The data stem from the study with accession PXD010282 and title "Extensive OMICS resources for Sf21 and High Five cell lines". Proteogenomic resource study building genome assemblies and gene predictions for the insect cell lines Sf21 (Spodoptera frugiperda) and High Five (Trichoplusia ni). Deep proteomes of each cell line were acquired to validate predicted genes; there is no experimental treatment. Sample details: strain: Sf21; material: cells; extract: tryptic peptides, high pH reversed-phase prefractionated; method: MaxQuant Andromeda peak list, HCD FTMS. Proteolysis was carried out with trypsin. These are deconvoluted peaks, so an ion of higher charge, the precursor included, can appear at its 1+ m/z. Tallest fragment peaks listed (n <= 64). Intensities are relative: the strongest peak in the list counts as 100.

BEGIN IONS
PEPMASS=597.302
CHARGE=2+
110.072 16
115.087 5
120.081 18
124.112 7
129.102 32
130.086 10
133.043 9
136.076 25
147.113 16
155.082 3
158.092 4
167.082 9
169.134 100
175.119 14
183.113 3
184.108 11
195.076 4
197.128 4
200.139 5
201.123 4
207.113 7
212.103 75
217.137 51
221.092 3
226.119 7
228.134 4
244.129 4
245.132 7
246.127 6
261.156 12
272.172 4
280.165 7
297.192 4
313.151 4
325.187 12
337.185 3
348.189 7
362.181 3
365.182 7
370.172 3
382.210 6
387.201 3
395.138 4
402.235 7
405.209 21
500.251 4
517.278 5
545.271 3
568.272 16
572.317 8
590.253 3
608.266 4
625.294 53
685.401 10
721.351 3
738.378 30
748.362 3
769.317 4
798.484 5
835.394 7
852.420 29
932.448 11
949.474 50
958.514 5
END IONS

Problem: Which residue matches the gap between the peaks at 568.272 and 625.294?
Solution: Gap 57.022: glycine (G), residue mass 57.021.

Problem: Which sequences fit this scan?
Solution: LMPNIGYGSNK
Probability: 99%
Next best: nothing close

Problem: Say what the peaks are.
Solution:
y1	147.11
y2	261.16
y3	348.19
y4	405.21
y5	568.27
y6	625.29
y6^2	313.15
y7	738.38
y8	852.42
y9	949.47
b2	245.13
y1-18	129.10
y1-17	130.09
y2-17	244.13
y4-18	387.20
y6-17	608.27
y7-17	721.35
y8-17	835.39
y9-17	932.45
a2	217.14
int(PN-28)	184.11
int(NI-28)	200.14
int(PN)	212.10
int(GY)	221.09
int(NI)	228.13
int(PNI)	325.19
int(PNIG)	382.21
int(PNIGY)	545.27
Y immonium	136.08

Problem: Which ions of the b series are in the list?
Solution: b2.

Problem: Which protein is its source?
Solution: Large ribosomal subunit protein eL32 (RpL32, Q962T1, Spodoptera frugiperda), residues 53 to 63; the same sequence is also encoded elsewhere (other genes: 1).

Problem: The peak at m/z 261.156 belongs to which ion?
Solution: The peak at m/z 261.156 is assigned to y2, which represents the last 2 residues (NK), charge 1+.